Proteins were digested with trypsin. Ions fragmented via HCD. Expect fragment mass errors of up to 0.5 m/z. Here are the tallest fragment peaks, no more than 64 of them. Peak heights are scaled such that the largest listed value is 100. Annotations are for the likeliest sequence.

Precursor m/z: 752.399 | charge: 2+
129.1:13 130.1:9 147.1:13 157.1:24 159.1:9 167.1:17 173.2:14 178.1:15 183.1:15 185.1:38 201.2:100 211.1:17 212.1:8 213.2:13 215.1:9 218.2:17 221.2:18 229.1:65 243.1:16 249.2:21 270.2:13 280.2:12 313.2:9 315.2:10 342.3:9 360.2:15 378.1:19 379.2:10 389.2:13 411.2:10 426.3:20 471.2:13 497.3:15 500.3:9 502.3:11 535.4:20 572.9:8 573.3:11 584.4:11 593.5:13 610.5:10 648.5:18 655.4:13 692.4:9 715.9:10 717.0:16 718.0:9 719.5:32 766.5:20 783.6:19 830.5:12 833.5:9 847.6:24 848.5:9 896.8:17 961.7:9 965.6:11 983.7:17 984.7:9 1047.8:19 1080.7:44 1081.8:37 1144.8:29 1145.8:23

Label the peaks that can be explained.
{"147.1": "y1", "218.2": "y2", "535.4": "y5", "648.5": "y6", "719.5": "y7", "847.6": "y8", "1047.8": "y10", "1144.8": "y11", "229.1": "b2", "360.2": "b3", "129.1": "y1-H2O", "830.5": "y8-NH3", "211.1": "b2-H2O", "342.3": "b3-H2O", "201.2": "a2", "848.5": "y8 isotope", "1145.8": "y11 isotope"}

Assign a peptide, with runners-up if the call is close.
EVMPSIQALGM(+15.99)LAK, 0.99